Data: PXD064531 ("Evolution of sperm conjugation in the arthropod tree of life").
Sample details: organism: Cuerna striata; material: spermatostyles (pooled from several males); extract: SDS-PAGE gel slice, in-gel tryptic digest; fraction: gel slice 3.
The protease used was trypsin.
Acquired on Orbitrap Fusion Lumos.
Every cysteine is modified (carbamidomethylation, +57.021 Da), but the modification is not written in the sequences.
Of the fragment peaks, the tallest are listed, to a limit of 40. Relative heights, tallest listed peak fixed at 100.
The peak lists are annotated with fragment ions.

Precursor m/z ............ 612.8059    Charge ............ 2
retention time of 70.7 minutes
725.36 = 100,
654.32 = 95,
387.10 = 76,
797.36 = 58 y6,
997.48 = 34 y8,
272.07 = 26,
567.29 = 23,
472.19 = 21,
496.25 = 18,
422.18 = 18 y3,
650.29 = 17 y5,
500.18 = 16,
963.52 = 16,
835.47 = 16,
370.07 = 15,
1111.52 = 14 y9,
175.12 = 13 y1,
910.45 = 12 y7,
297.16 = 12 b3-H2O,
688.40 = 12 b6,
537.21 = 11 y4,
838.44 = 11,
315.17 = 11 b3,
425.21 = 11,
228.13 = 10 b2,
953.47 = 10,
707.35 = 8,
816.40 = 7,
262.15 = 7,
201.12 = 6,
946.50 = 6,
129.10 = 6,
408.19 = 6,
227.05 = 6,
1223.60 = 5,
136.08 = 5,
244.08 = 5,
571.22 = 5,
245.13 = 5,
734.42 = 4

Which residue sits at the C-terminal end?
Arginine (R).

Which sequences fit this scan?
  INSIFLDSCR	0.98

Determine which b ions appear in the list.
b2, b3 and b6.

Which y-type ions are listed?
y1, y3, y4, y5, y6, y7, y8 and y9.